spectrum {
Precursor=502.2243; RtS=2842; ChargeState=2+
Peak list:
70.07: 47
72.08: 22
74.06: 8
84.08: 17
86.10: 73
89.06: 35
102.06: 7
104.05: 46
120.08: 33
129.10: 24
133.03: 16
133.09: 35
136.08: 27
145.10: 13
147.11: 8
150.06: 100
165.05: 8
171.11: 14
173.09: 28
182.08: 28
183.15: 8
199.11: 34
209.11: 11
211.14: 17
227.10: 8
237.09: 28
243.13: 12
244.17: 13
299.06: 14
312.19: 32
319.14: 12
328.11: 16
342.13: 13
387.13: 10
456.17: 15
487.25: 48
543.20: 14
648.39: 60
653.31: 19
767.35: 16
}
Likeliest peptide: TPLPEDNSM
Certainty: secure
PTMs: none; Bond coverage: 5 of 8; Source protein: DNA-dependent protein kinase catalytic subunit (PRKDC, P78527); Order not shown by the fragments: T1-P2, P4-D6
Interpreted peaks:
* 70.07 = immonium P
* 74.06 = a(1)
* 86.10 = immonium L/I
* 102.06 = immonium E
* 104.05 = immonium M
* 150.06 = y(1)
* 171.11 = a(2)
* 183.15 = int. PL-CO
* 199.11 = b(2)
* 211.14 = int. PL
* 227.10 = int. PE
* 237.09 = y(2)
* 312.19 = b(3)
* 342.13 = int. PED
* 456.17 = int. PEDN
* 543.20 = int. PEDNS
* 653.31 = b(6)
* 767.35 = b(7)

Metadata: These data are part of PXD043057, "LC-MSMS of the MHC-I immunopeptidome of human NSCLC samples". The sample was sourced from Homo sapiens. Sample conditions: material: lung tumor tissue; clinical group: non-small cell lung carcinoma; extract: MHC class I immunoprecipitation (W6/32), eluted peptides. Protease treatment was omitted before the peptides were measured. Instrument = orbitrap.